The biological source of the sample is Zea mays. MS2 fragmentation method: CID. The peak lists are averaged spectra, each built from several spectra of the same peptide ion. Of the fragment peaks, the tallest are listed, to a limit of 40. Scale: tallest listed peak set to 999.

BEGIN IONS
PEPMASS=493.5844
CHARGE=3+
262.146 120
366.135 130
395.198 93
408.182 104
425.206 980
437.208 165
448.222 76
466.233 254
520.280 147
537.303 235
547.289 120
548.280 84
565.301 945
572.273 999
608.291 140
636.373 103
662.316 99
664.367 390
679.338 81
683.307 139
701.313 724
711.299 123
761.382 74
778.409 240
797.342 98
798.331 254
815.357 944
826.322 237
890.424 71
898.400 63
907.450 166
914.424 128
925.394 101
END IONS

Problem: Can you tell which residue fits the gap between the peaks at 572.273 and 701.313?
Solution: The spacing of 129.040 matches glutamate (E), whose residue mass is 129.043.

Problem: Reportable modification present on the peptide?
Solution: No, nothing to report.

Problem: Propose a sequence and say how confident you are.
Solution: KHEAVVNEFYSR
Reliability: 0.99

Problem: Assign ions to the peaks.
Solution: 262.15 y2, 425.21 y3, 572.27 y4, 701.31 y5, 815.36 y6, 408.18 y6 2+, 914.42 y7, 395.20 b3, 466.23 b4, 565.30 b5, 664.37 b6, 778.41 b7, 907.45 b8, 683.31 y5-H2O, 797.34 y6-H2O, 798.33 y6-NH3, 448.22 b4-H2O, 547.29 b5-H2O, 548.28 b5-NH3, 761.38 b7-NH3, 890.42 b8-NH3, 537.30 a5, 636.37 a6, 437.21 internal HEAV

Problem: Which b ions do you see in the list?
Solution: b3, b4, b5, b6, b7 and b8.

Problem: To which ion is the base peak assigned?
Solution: The ion y4 gives the peak at m/z 572.273; it corresponds to the last 4 residues (FYSR), charge 1+.

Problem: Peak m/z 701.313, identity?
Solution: The signal at m/z 701.313 is annotated y5: the last 5 residues (EFYSR), charge 1+.

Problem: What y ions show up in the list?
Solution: y2, y3, y4, y5, y6 and y7.